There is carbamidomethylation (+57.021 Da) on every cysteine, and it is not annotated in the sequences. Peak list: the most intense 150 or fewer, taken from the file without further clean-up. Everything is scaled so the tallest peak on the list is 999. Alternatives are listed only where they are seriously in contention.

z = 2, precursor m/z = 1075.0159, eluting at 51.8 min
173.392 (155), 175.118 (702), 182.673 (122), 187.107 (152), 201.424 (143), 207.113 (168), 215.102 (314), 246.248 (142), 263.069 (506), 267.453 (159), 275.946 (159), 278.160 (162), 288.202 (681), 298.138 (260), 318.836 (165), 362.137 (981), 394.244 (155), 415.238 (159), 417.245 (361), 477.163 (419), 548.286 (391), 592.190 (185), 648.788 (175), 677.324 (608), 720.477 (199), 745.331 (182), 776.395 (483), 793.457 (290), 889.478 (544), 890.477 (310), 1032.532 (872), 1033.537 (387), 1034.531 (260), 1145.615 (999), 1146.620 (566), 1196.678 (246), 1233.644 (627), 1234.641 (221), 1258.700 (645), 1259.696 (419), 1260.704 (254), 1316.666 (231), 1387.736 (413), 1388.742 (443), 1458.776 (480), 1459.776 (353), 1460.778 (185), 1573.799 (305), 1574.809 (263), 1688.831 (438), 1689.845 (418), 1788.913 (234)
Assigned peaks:
m/z 175.118: y1+
m/z 187.107: a2+
m/z 215.102: b2+
m/z 263.069: internal-DM(ox)
m/z 288.202: y2+
m/z 298.138: b3-CH4SO+
m/z 362.137: b3+
m/z 417.245: y3+
m/z 477.163: internal-DM(ox)VD
m/z 548.286: y4+
m/z 677.324: y5+
m/z 776.395: y6+
m/z 889.478: y7+
m/z 890.477: y7+ 13C
m/z 1032.532: y8+
m/z 1033.537: y8+ 13C
m/z 1034.531: y8+ 13C2
m/z 1145.615: y9+
m/z 1146.620: y9+ 13C
m/z 1258.700: y10+
m/z 1259.696: y10+ 13C
m/z 1260.704: y10+ 13C2
m/z 1387.736: y11+
m/z 1388.742: y11+ 13C
m/z 1458.776: y12+
m/z 1459.776: y12+ 13C
m/z 1460.778: y12+ 13C2
m/z 1573.799: y13+
m/z 1574.809: y13+ 13C
m/z 1688.831: y14+
m/z 1689.845: y14+ 13C
Assignment: VDM(ox)VDDAELLE(me)LVEMEIR (confidence 90%)
PTMs: oxidation on M3 and methylation on E11; Formula: C91H153N21O34S2; Calculated mass: 2148.0330 Da; Mass error: -7.3 ppm; Share of listed intensity explained: 77%; Backbone bonds with an ion: 16 of 17; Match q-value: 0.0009; From protein: Elongation factor Tu (tuf, A5FIJ9); Species: Flavobacterium johnsoniae; Observed mass: 2148.017 Da

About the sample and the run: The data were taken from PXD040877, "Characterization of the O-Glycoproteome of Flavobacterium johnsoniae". organism=Flavobacterium johnsoniae UW101. The sample: strain: UW101; material: soluble fraction; extract: SDS-PAGE gel bands, trypsin digest. For digestion, trypsin was used. Note that the instrument was Orbitrap Fusion Lumos.